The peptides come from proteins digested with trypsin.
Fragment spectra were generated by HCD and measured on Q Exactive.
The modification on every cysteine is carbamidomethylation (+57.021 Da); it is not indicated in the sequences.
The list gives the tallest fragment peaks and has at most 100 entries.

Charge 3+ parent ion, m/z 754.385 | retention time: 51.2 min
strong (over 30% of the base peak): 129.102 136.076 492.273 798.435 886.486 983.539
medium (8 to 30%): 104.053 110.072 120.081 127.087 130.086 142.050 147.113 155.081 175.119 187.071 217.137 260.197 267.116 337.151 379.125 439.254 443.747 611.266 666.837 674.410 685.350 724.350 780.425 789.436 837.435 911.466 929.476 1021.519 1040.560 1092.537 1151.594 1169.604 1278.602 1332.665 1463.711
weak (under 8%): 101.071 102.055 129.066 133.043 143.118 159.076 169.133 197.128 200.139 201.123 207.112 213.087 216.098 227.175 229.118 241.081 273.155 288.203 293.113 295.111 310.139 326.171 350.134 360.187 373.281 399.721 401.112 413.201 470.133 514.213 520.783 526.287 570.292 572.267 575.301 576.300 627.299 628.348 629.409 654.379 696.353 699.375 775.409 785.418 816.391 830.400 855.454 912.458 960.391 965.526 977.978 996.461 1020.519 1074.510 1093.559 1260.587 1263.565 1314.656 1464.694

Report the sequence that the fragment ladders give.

Precursor neutral mass is 2260.133 Da (m/z 754.385, charge state 3+).

y series, read from the C-terminus, beginning at water plus a proton (19.018):
y1 147.113: +128.095 = K
y2 260.197: +113.084 = L/I
y3 373.281: +113.084 = L/I
y? 674.410: +301.129 = an unresolved gap
y? 789.436: +115.026 = D
y? 886.486: +97.050 = P
y? 983.539: +97.053 = P
y? 1040.560: +57.021 = G
y? 1169.604: +129.044 = a gap consistent with E
y? 1332.665: +163.061 = Y
y? 1463.711: +131.046 = M
Remainder from the last y ion to MH+: 797.43 = an unresolved gap

The b ions, taken from the N-terminus, build up from a proton (1.007):
b? 273.155: +272.148 = an unresolved gap
b? 360.187: +87.032 = S
b? 572.267: +212.080 = a gap, perhaps D + P
b? 685.350: +113.083 = L/I
b? 798.435: +113.085 = L/I
b? 929.476: +131.041 = M
b? 1092.537: +163.061 = Y
b? 1278.602: +186.065 = a gap, perhaps W, or A + D, or E + G

These steps get as far as (272.148 Da)S(212.080 Da)LLMY(129.044 Da)GPPD(301.129 Da)LLK, leaving the gaps open. L is written for L/I.

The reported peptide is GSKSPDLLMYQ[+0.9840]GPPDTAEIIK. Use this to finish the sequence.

- GSK: calculated 272.148, observed 272.148
- PD: calculated 212.080, observed 212.080
- Q[+0.9840]: calculated 129.043, observed 129.044
- TAE: calculated 301.127, observed 301.129
Whole peptide: calculated 2260.130 Da, measured 2260.133.

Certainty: firm
Fragment matches: [(102.055, "immonium E"), (104.053, "immonium M"), (127.087, "internal-GP-CO"), (129.102, "y1-H2O"), (130.086, "y1-NH3"), (136.076, "immonium Y"), (147.113, "y1"), (155.081, "internal-GP"), (159.076, "internal-Q[+0.9840]G-CO"), (187.071, "internal-Q[+0.9840]G"), (201.123, "internal-DL-CO"), (213.087, "internal-PD"), (227.175, "internal-LL"), (229.118, "internal-DL"), (260.197, "y2"), (267.116, "internal-MY-CO"), (273.155, "b3"), (293.113, "internal-YQ[+0.9840]"), (295.111, "internal-MY"), (310.139, "internal-PPD"), (326.171, "internal-PDL"), (350.134, "internal-YQ[+0.9840]G"), (360.187, "b4"), (373.281, "y3"), (399.721, "b8^2+"), (413.201, "internal-SPDL"), (439.254, "internal-PDLL"), (443.747, "y8^2+"), (492.273, "y9^2+"), (514.213, "internal-PDTAE"), (520.783, "y10^2+"), (570.292, "internal-PDLLM"), (572.267, "b6"), (576.300, "y11-H2O^2+"), (611.266, "internal-PPDTAE"), (627.299, "internal-PDTAEI"), (666.837, "y12^2+"), (674.410, "y6"), (685.350, "b7"), (780.425, "b8-H2O"), (789.436, "y7"), (798.435, "b8"), (886.486, "y8"), (911.466, "b9-H2O"), (929.476, "b9"), (965.526, "y9-H2O"), (983.539, "y9"), (1040.560, "y10"), (1092.537, "b10"), (1093.559, "y20-H2O^2+"), (1151.594, "y11-H2O"), (1169.604, "y11"), (1260.587, "b12-H2O"), (1278.602, "b12"), (1314.656, "y12-H2O"), (1332.665, "y12"), (1463.711, "y13")]